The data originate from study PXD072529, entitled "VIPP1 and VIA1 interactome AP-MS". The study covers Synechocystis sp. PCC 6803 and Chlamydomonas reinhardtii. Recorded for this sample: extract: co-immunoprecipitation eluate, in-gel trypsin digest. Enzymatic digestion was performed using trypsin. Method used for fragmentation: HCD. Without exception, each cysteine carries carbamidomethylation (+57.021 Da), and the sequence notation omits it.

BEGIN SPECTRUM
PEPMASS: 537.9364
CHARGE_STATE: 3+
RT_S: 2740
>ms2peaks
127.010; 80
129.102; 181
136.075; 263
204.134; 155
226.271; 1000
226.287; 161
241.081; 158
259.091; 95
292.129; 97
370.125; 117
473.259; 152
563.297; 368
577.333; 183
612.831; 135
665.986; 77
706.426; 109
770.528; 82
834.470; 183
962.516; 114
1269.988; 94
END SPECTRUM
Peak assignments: 204.13 y2, 577.33 y5, 834.47 y7, 962.52 y8, 563.30 y9²⁺, 612.83 y10²⁺, 259.09 b2, 129.10 y1-H2O, 473.26 y8-NH3²⁺, 241.08 b2-H2O, 370.13 b3-H2O, 292.13 internal YQ, 136.08 immonium Y
Peptide call: EEEVYQEKPYIGK 99%
Chemical formula: C73H110N16O25
Intensity explained: 58%
Protein's organism: Chlamydomonas reinhardtii
Observed mass: 1610.787 Da
Residues the ladder does not order: E7-K8, P9-I11, G12-K13